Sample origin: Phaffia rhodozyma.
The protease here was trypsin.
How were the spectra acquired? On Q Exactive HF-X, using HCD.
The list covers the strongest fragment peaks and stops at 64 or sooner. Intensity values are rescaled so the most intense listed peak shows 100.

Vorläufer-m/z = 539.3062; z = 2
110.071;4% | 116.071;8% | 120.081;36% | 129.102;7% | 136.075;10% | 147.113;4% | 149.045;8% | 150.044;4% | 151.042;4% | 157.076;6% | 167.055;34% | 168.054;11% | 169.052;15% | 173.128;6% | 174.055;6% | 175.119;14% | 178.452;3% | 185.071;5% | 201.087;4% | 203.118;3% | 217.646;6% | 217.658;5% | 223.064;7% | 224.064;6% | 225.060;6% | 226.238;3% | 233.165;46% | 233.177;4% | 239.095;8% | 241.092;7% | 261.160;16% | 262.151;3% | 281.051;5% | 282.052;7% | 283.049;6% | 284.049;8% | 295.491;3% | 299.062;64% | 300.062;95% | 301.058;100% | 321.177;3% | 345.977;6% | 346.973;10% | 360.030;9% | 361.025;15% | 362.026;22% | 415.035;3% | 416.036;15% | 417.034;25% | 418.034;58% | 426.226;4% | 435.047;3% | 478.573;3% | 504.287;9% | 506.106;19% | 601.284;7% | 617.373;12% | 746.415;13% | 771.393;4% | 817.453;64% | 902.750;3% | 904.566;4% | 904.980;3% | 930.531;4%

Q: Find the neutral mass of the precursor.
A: 1076.598 Da; that is (m/z − 1.00728) times 2.

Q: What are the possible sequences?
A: FIAELK[GG]SR
Confidence: 99%
Not ruled out: none close

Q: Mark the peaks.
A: 175.119 y_1, 262.151 y_2, 504.287 y_3, 617.373 y_4, 746.415 y_5, 817.453 y_6, 930.531 y_7, 261.160 b_2, 233.165 a_2, 120.081 Imm-F

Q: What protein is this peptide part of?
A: Arylacetamide deacetylase (A0A0F7SF64), residues 351 to 358.

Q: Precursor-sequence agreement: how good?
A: A theoretical m/z of 539.3062 puts the error at 0.0 ppm.

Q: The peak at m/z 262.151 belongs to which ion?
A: Peak at m/z 262.151, assigned y_2: the last 2 residues (SR), charge 1+.